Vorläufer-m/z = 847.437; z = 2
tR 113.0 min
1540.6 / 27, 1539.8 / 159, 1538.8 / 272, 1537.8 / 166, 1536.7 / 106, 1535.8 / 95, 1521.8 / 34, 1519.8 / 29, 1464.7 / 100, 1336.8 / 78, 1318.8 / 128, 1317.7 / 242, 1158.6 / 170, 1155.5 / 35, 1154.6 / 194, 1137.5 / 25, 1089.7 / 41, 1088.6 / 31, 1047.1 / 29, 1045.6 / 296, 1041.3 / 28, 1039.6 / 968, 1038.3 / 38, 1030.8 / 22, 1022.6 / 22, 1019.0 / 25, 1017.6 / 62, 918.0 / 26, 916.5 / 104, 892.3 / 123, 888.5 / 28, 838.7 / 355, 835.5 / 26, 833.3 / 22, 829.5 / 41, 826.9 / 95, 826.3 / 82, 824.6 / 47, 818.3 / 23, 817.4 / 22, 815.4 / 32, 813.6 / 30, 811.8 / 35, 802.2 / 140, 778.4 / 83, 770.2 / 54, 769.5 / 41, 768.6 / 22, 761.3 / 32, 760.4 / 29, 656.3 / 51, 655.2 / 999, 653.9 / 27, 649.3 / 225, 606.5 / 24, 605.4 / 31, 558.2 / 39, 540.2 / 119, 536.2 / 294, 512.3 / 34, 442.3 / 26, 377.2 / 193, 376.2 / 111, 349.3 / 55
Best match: (tmt)-FYDFNEIC(cam)K(tmt)
Reliability: 99%
Mods: a TMT 6/10/11-plex tag on the N-terminus, carbamidomethylation on C8 and a TMT 6/10/11-plex tag on K9; Elemental formula: C73[13C]8H118N14[15N]2O21S; Theoretical neutral mass: 1692.8587 Da; Explained intensity: 71%; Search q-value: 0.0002; Order taken from the database: none
Peaks accounted for:
655.2	b3
1039.6	y6
838.7	parent-H2O^2
1045.6	b6
536.2	y2
1317.7	y8
649.3	y3
1154.6	y7
377.2	b1
1158.6	b7
802.2	b4
1318.8	y8 isotope
892.3	y5
540.2	b2
376.2	y1
916.5	b5
778.4	y4
349.3	a1
656.3	b3 isotope
1155.5	y7 isotope
512.3	a2
761.3	y4-NH3
760.4	y4-H2O
888.5	a5
1137.5	y7-NH3
1022.6	y6-NH3

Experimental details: Species sampled: Paratrimastix pyriformis. Sample details: material: cells; tmt channels: differential centrifugation subcellular fractions (LOPIT). Enzymatic digestion was performed using trypsin. Peptides were fragmented with CID and the spectra were recorded on Orbitrap Fusion. Fragment masses are of low resolution, good to about 0.5 m/z.